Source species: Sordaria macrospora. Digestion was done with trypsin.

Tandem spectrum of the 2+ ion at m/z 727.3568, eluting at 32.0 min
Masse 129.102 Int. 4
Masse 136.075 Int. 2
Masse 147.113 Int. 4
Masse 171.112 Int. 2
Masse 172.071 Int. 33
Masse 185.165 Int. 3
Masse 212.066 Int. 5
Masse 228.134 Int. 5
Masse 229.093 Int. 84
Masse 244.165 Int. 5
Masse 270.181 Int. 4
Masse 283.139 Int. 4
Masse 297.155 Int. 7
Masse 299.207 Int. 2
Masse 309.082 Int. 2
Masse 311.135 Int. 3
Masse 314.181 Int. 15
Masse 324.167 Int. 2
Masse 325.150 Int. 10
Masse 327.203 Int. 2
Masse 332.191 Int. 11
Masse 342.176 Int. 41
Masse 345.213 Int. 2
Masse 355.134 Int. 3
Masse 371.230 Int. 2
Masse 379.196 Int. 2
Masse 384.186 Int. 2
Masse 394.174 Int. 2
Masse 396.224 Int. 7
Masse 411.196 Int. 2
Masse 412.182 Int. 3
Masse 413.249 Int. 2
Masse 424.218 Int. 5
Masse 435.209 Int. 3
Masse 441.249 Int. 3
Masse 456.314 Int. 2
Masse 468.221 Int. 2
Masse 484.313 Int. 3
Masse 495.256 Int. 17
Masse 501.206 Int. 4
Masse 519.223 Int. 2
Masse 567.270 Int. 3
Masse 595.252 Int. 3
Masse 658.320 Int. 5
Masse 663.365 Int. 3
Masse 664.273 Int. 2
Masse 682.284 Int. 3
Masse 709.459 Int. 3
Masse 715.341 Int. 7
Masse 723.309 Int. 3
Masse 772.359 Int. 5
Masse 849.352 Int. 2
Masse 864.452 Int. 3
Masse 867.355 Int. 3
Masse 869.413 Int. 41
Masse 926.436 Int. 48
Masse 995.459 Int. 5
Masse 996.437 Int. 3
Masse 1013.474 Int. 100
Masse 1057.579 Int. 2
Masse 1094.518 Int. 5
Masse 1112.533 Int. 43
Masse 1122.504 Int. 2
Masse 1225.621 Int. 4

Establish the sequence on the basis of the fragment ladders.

The precursor ion (m/z 727.3568, charge 2+) has a neutral mass of 1452.699 Da.

Beginning at water plus a proton (19.018), read the y ions from the C-terminus:
y1 147.113: +128.095 = K
y3 332.191: +185.078 = a gap (could be A + N, or G + Q, in either order)
y4 495.256: +163.065 = Y
y5 658.320: +163.064 = Y
y6 715.341: +57.021 = G
y7 772.359: +57.018 = G
y8 869.413: +97.054 = P
y9 926.436: +57.023 = G
y10 1013.474: +87.038 = S
y11 1112.533: +99.059 = V
y12 1225.621: +113.088 = L/I
What is left from the last y ion to MH+: 228.09 = a gap (could be M + P, or N + N, in either order)

Reading from the N-terminal end, the b series starts at a proton (1.007):
b2 172.071: +171.064 = a gap (could be G + N, in either order)
b3 229.093: +57.022 = G
b4 342.176: +113.083 = L/I
b5 441.249: +99.073 = V

The steps fix {171.064}GLVSGPGGYY{185.078}K, where a mass stands for residues that they leave open. Each L may be isoleucine.

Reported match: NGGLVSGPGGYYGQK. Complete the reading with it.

Gap 171.064 -> NG (171.064)
Gap 185.078 -> GQ (185.080)
Peptide mass: 1452.700 Da (calculated).

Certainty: secure
Labelled peaks: y1-H2O at 129.102 | imm Y at 136.075 | y1 at 147.113 | int GL at 171.112 | b2 at 172.071 | b3-NH3 at 212.066 | int GGL at 228.134 | b3 at 229.093 | int GLV at 270.181 | y3-H2O at 314.181 | b4-H2O at 324.167 | b4-NH3 at 325.150 | int GGLV at 327.203 | y3 at 332.191 | b4 at 342.176 | a5 at 413.249 | b5-NH3 at 424.218 | y8++ at 435.209 | b5 at 441.249 | y4 at 495.256 | int PGGYYG at 595.252 | y5 at 658.320 | y6 at 715.341 | y7 at 772.359 | y8 at 869.413 | y9 at 926.436 | y10-H2O at 995.459 | y10-NH3 at 996.437 | y10 at 1013.474 | y11-H2O at 1094.518 | y11 at 1112.533 | y12 at 1225.621